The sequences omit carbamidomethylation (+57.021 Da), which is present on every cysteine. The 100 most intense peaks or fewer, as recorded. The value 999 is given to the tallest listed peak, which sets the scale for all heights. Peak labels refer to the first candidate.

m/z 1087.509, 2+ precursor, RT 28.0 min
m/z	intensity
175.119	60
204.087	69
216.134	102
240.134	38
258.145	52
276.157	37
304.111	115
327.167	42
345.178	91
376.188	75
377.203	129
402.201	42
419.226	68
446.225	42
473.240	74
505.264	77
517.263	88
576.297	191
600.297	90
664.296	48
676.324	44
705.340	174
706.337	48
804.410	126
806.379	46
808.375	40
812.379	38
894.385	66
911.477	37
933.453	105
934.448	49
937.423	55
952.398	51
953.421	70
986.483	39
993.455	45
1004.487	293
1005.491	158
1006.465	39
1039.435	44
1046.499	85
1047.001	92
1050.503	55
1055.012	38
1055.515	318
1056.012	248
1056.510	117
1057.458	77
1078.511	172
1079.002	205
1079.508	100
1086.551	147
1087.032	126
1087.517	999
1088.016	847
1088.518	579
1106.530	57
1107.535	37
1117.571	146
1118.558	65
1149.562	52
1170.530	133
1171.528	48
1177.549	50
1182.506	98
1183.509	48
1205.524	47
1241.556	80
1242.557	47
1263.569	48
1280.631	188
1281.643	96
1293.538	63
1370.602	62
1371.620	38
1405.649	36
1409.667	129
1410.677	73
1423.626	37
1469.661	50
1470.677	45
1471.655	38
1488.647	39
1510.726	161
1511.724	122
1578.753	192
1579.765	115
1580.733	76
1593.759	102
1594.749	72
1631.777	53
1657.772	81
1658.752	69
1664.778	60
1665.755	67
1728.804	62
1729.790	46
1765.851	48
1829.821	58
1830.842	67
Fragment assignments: 345.178 -> y4-NH3; 402.201 -> y5-NH3; 419.226 -> y5; 806.379 -> y9; 953.421 -> y10; 1078.511 -> precursor-NH3^2+; 1182.506 -> y13; 1183.509 -> y13 13C; 1293.538 -> y14-NH3; 1405.649 -> y15-H2O; 1423.626 -> y15
First choice: VIKDFM[Oxidation]IQGGDFTNGDGTGGK with an M+1 precursor - weak, 45%

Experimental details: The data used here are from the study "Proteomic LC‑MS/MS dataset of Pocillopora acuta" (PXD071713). The sample was taken from Pocillopora acuta. Sample details: material: whole larvae (pool of 10); time: stage 4 settler. Proteolysis: trypsin. Precursors were fragmented using HCD; instrument: Q Exactive HF.